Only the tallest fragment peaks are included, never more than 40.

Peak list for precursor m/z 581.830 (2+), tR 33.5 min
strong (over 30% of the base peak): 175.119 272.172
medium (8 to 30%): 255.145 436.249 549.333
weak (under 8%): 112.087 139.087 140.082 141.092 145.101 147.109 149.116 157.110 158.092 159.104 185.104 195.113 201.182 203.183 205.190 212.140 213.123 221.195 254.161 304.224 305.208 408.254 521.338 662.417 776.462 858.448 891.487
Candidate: [iTRAQ8plex]-MIINDPR
Certainty: 99%
Measured neutral mass: 1161.645 Da | Order not fixed by the main ion series: none
Matched peaks: 112.087 = R-17 immonium, 158.092 = y1-17, 175.119 = y1, 254.161 = y2-18, 255.145 = y2-17, 272.172 = y2, 408.254 = a1, 436.249 = b1, 521.338 = a2, 549.333 = b2, 662.417 = b3, 776.462 = b4, 891.487 = b5

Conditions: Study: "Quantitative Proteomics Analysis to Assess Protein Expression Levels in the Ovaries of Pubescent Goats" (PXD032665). The biological material was derived from Capra hircus. Experimental condition: strain: Anhui white goat; material: ovary; itraq mix: prepubertal and pubertal ovaries. The digestion used trypsin. The data come from Q Exactive HF.